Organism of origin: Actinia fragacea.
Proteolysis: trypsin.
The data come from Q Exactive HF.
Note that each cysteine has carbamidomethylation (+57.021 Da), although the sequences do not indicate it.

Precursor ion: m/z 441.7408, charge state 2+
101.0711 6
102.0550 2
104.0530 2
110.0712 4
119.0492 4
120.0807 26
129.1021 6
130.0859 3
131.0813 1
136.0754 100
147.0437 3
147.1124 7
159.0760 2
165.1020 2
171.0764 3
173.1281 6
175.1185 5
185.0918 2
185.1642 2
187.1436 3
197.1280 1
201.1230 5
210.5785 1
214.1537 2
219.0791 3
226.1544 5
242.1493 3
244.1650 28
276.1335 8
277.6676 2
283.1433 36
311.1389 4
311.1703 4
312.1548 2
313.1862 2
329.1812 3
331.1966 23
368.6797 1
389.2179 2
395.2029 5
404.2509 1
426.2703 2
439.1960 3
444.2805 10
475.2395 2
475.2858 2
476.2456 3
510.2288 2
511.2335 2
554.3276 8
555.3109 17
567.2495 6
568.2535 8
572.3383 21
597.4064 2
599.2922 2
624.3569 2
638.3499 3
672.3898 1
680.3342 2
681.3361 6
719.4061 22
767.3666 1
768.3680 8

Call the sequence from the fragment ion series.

The precursor at m/z 441.7408, charge 2+, has a neutral mass of 881.467 Da.

y series, C-terminal end first, starting from the mass of water plus a proton (19.018):
y1 147.1124: +128.0946 = K
y2 244.1650: +97.0526 = P
y3 331.1966: +87.0316 = S
y4 444.2805: +113.0839 = L/I
y5 572.3383: +128.0578 = Q
y6 719.4061: +147.0678 = F
Step from the last y ion to MH+: 163.07 = Y

b-ion series, N-terminus onward, starting at 1.007 (a proton):
b2 311.1389: +310.1316 = a gap (could be F + Y, in either order)
b3 439.1960: +128.0571 = Q

The peptide YFQISPK is the match, with a theoretical mass of 881.465 Da. Note that the steps do not separate L from I.

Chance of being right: 99%
What each peak is:
ion	m/z
immonium Y	136.0754
a2	283.1433
y2	244.1650
immonium F	120.0807
y3	331.1966
y6	719.4061
y5	572.3383
y5-NH3	555.3109
y4	444.2805
int FQ	276.1335
y5-H2O	554.3276
y1	147.1124
y1-H2O	129.1021
int IS-CO	173.1281
immonium Q	101.0711
y2-H2O	226.1544
int IS	201.1230
b2	311.1389
int QIS-H2O	311.1703
int QI	242.1493
int FQIS	476.2456
int QIS	329.1812
y1-NH3	130.0859
b3	439.1960
y4-H2O	426.2703
int QI-CO	214.1537
y3-H2O	313.1862
y5-H2O^2	277.6676
int FQI	389.2179
int SP	185.0918